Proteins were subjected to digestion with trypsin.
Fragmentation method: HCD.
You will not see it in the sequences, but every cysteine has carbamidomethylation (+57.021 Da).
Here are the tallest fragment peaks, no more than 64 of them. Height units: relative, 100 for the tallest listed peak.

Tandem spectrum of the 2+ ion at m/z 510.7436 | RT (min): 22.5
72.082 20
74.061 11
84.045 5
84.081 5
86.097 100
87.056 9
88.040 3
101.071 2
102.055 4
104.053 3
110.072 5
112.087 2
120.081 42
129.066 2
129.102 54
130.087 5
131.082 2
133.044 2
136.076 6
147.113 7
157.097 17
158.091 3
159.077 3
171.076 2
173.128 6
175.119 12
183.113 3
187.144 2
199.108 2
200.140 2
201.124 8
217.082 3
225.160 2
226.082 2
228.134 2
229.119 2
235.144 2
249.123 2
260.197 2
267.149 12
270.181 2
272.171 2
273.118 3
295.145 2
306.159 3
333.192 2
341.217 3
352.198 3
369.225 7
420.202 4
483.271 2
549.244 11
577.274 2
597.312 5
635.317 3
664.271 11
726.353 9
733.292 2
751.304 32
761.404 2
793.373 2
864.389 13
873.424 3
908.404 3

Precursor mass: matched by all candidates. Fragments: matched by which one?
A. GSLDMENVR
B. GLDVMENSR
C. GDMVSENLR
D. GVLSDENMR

Answer: D, GVLSDENMR.

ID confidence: 0.99
Peak identities: imm V (72.08); imm E-18 (84.05); imm L/I (86.10); imm N (87.06); imm D (88.04); imm E (102.06); imm M (104.05); imm R-17 (112.09); a2 (129.10); b2 (157.10); y1-17 (158.09); internal LS-28 (173.13); y1 (175.12); internal LS-18 (183.11); internal LS (201.12); b3 (270.18); y2 (306.16); y3 (420.20); y4 (549.24); y5 (664.27); y6-18 (733.29); y6 (751.30); y7 (864.39)